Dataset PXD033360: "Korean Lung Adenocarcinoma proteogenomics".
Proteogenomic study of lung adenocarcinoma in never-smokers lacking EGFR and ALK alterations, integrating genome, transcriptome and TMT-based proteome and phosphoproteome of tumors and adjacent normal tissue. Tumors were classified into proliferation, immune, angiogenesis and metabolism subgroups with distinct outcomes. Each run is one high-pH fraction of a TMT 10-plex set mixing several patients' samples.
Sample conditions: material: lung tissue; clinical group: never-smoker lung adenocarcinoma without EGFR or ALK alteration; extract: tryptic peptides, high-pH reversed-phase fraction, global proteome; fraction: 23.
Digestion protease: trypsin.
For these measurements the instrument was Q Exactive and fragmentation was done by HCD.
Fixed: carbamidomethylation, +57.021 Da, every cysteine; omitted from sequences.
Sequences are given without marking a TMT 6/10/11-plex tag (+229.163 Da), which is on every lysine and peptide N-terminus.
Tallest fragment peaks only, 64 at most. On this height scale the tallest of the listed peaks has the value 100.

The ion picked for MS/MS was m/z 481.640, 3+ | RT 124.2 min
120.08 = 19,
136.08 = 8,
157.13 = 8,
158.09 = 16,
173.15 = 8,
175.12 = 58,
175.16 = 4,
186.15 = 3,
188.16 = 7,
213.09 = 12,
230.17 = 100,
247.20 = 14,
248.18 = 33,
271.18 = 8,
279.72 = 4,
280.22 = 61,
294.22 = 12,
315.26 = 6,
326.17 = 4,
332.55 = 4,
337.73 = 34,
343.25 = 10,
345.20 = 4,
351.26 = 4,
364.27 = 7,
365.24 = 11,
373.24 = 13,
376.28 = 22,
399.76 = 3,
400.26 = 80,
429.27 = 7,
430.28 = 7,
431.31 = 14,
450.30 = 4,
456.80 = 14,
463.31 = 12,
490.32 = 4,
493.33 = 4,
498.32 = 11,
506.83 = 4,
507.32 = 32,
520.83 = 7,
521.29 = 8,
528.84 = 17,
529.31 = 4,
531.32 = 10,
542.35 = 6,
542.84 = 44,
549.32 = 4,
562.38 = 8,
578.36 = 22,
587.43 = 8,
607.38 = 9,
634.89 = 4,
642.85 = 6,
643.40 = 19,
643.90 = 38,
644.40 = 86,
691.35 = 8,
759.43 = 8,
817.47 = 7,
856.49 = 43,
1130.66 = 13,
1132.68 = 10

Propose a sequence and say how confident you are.
#1 KPDLTAALR 0.99

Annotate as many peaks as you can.
230.17 → tag ion
644.40 → y6+
400.26 → b3++
175.12 → y1+
542.84 → b6++
856.49 → y8+
507.32 → b5++
578.36 → b7++
158.09 → y1-NH3+
456.80 → b4++
213.09 → int. PD
294.22 → b1++
498.32 → b5-H2O++
531.32 → y5+
759.43 → y7+
271.18 → y2-NH3+
587.43 → b1+
430.28 → y4+
326.17 → int. PDL

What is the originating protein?
Vimentin (VIM, P08670), residues 262 to 270; the same sequence is also encoded elsewhere (other genes: 1).

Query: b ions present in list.
b1, b3, b4, b5, b6 and b7.

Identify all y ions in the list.
y1, y4, y5, y6, y7 and y8.

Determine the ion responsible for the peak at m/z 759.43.
The identity of the m/z 759.43 peak is y7+: the last 7 residues (DLTAALR), charge 1+.